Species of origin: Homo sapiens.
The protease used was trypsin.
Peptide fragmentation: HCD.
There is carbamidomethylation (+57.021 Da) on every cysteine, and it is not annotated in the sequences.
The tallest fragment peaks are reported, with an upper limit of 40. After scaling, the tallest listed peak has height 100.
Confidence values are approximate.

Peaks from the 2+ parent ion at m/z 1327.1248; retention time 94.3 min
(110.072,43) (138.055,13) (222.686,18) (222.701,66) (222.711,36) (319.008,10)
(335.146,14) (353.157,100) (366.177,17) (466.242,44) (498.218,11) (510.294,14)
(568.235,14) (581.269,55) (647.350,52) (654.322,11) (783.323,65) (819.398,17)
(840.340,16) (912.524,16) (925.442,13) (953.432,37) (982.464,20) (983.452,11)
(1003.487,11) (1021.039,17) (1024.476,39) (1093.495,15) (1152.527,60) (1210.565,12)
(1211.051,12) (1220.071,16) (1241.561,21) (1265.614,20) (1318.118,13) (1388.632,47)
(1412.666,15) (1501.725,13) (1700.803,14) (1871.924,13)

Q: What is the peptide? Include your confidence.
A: SQHLDSDGLAQIFMQYGDHLYSK (99%)

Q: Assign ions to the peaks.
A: 510.29 [y4], 647.35 [y5], 819.40 [y7], 982.46 [y8], 1241.56 [y10], 1388.63 [y11], 1501.73 [y12], 1700.80 [y14], 353.16 [b3], 466.24 [b4], 581.27 [b5], 783.32 [b7], 840.34 [b8], 953.43 [b9], 1024.48 [b10], 1152.53 [b11], 1265.61 [b12], 1412.67 [b13], 1210.57 [b21^2+], 1093.50 [y9-17], 1211.05 [y21-17^2+], 335.15 [b3-18], 925.44 [a9], 1318.12 [precursor-18^2+], 366.18 [int HLD], 110.07 [Imm-H]

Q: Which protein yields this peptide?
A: Vacuolar protein sorting-associated protein 11 homolog (VPS11, Q9H270), residues 379 to 401.

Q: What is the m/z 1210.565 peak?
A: It is b21^2+ at m/z 1210.565: the first 21 residues (SQHLDSDGLAQIFMQYGDHLY), charge 2+.

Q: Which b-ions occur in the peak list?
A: b3, b4, b5, b7, b8, b9, b10, b11, b12, b13 and b21.

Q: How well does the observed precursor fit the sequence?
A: The calculated value is m/z 1327.1212, and the resulting error is +2.7 ppm.